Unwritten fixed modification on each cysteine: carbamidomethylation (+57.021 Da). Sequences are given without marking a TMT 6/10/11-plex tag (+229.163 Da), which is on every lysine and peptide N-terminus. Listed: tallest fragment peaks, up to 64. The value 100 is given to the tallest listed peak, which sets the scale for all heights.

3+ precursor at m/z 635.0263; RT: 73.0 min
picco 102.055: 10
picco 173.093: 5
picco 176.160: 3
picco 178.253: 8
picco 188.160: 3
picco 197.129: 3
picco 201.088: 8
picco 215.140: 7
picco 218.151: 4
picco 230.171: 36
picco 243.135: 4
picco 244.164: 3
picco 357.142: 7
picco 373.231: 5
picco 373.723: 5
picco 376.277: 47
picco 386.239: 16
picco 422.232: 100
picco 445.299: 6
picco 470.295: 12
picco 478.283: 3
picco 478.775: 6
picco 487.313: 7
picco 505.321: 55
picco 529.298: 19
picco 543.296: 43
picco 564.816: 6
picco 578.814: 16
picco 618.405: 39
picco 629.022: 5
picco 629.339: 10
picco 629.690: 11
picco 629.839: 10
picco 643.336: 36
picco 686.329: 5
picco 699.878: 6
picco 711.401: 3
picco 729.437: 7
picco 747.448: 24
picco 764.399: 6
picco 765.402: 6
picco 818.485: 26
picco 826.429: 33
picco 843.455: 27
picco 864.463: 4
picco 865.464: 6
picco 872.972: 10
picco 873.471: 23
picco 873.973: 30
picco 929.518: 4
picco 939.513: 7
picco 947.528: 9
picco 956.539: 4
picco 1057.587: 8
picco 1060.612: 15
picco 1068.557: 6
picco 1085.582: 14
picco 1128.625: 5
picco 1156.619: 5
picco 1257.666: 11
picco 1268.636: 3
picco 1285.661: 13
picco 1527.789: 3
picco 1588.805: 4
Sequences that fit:
* TRPSGDIEAELEK | 99%
Mods: only the fixed ones; Calculated monoisotopic mass: 1902.0464 Da; Precursor mass error: +5.6 ppm; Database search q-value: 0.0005; Species: Desulfitobacterium hafniense; Measured neutral mass: 1902.057 Da; Termini: one end was not made by the enzyme; Order taken from the database: T1-R2, P3-D6
Annotation:
y1 +K	376.277
y2 +E	505.321
y3 +L	618.405
y4 +E	747.448
y5 +A	818.485
y6 +E	947.528
y7 +I	1060.612
b2++ +TR	244.164
b6	843.455
b6++	422.232
b7 +I	956.539
b7++	478.775
b8 +E	1085.582
b8++	543.296
b9 +A	1156.619
b9++	578.814
b10 +E	1285.661
b10++	643.336
b11++ +L	699.878
b12 +E	1527.789
b12++	764.399
y2-H2O	487.313
y4-H2O	729.437
y6-H2O	929.518
b2-NH3	470.295
b5-NH3	711.401
b6-NH3	826.429
b7-NH3	939.513
b8-NH3	1068.557
b10-NH3	1268.636
a8	1057.587
a9	1128.625
a10	1257.666
precursor-H2O+++	629.022
int(EA-CO)	173.093
int(EA)	201.088
int(IE-CO)	215.140
int(IE)	243.135
int(PSGD)	357.142
immonium E	102.055
whole tag	230.171

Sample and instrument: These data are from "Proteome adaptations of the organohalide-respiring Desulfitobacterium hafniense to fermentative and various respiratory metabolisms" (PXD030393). Sample species: Desulfitobacterium hafniense DCB-2. Experimental condition: strain: DCB-2; material: cells; extract: OFF-Gel peptide fraction; fraction: 02. Proteolysis was carried out with trypsin. Mass spectrometer Orbitrap Fusion Lumos, fragmentation HCD.